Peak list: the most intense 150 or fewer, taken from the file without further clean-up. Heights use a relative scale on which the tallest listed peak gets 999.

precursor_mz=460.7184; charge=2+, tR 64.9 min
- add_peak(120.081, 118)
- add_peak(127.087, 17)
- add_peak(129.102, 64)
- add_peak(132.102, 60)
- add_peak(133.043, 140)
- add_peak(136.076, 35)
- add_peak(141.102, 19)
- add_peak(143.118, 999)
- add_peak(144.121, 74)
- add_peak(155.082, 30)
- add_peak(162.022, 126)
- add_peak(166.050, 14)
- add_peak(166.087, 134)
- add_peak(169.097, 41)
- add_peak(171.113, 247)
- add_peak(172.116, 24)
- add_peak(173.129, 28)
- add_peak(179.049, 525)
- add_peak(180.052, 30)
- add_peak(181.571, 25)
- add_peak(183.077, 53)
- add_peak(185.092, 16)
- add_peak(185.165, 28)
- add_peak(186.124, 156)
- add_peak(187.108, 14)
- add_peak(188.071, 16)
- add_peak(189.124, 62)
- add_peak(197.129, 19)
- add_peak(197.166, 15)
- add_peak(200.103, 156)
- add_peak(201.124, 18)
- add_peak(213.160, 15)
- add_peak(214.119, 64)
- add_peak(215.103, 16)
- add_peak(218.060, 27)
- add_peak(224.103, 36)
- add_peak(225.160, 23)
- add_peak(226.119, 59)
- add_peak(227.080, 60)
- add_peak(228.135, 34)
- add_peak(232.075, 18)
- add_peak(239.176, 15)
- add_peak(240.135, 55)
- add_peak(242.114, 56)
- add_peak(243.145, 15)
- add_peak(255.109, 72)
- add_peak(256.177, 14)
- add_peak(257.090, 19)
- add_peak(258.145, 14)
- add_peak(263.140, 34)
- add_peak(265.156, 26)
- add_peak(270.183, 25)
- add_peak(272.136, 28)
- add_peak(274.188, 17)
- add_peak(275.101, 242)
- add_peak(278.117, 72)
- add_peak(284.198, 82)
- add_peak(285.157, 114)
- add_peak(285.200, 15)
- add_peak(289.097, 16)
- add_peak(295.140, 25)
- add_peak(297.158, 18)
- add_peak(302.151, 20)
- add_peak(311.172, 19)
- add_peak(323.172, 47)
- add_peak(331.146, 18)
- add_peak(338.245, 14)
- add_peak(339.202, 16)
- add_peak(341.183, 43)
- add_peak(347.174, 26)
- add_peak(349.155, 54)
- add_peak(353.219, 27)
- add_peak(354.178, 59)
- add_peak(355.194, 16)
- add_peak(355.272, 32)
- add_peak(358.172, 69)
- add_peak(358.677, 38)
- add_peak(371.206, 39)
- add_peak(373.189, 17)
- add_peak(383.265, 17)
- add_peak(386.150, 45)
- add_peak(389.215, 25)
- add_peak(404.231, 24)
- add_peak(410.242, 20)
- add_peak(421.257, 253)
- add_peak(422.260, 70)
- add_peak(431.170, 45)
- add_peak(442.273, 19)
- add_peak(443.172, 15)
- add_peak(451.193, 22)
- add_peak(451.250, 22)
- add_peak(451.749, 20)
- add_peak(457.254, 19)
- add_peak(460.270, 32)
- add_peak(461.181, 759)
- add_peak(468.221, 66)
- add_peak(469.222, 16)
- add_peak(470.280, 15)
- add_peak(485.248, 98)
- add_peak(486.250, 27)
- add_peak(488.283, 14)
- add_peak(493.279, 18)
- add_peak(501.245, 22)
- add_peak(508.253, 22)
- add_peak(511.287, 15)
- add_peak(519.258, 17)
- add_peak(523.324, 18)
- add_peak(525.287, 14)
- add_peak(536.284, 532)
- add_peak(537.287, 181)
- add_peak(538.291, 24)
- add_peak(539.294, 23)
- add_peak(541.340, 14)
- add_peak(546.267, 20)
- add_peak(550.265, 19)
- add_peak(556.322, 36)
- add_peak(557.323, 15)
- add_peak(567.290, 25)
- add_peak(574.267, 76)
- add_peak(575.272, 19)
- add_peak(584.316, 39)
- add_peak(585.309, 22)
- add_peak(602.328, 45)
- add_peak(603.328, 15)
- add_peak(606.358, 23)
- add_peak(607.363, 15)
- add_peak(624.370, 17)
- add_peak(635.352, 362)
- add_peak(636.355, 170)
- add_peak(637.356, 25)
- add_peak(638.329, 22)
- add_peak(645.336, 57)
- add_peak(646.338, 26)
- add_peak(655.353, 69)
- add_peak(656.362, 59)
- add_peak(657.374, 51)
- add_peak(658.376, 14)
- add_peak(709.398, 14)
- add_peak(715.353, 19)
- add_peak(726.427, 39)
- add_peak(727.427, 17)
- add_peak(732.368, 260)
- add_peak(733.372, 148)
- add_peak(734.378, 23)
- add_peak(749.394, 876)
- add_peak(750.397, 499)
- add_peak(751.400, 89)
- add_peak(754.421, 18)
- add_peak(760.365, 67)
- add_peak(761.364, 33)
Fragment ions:
120.081 imm. F
132.102 y1
133.043 imm. C(cam)
171.113 y2-H2O
172.116 y2-H2O iso1
183.077 b2-NH3
189.124 y2
200.103 b2
331.146 y3-H2O
347.174 b3
349.155 y3
501.245 b5
574.267 y6
575.272 y6 iso1
Matches:
1. AQFPGAC[+57.0215]GL, 0.90
Mods: carbamidomethylation on C7; Elemental formula: C40H61N11O12S; Monoisotopic mass: 919.4222 Da; Explained intensity: 10%; Cleavages seen: 6 of 8; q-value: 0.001; Species: Homo sapiens; Measured neutral mass: 919.422 Da; Termini: one end was not made by the enzyme; Order taken from the database: A1-Q2, P4-G5

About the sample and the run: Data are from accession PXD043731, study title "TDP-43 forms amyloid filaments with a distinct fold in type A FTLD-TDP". Species sampled: Homo sapiens. Protein cleavage by chymotrypsin. Recorded with HCD fragmentation (instrument: Orbitrap Eclipse).